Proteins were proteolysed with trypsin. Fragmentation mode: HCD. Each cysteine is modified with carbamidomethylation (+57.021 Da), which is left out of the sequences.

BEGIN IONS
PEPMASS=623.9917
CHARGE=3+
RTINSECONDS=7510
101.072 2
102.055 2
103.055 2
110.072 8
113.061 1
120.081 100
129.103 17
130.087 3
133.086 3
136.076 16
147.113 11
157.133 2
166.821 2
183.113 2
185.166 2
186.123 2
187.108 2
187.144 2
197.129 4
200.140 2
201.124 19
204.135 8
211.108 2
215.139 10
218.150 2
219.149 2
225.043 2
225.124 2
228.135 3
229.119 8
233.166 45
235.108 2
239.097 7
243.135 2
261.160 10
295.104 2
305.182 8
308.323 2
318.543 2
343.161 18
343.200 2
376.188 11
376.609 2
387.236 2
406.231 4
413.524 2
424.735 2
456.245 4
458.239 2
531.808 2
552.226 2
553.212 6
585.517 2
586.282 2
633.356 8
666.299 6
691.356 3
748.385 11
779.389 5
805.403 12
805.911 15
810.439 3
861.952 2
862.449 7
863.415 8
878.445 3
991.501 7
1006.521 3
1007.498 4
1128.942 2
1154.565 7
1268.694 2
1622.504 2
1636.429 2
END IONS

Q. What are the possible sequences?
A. FLDINLYKDN[Deamidated]NITTGK - probable

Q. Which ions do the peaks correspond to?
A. 147.11 [y1]; 204.14 [y2]; 305.18 [y3]; 406.23 [y4]; 633.36 [y6]; 748.39 [y7]; 863.42 [y8]; 991.50 [y9]; 1154.57 [y10]; 691.36 [y12 2+]; 805.40 [y14 2+]; 861.95 [y15 2+]; 261.16 [b2]; 376.19 [b3]; 129.10 [y1-H2O]; 130.09 [y1-NH3]; 186.12 [y2-H2O]; 187.11 [y2-NH3]; 586.28 [b5-NH3]; 862.45 [b7-NH3]; 233.17 [a2]; 187.14 [int(IT-CO)]; 197.13 [int(IT-H2O)]; 200.14 [int(IN-CO)]; 201.12 [int(LD-CO)]; 215.14 [int(IT)]; 228.14 [int(IN)]; 229.12 [int(LD)]; 343.16 [int(DIN)]; 456.25 [int(LDIN)]; 120.08 [F immonium]; 136.08 [Y immonium]; 805.91 [y14 2+ isotope]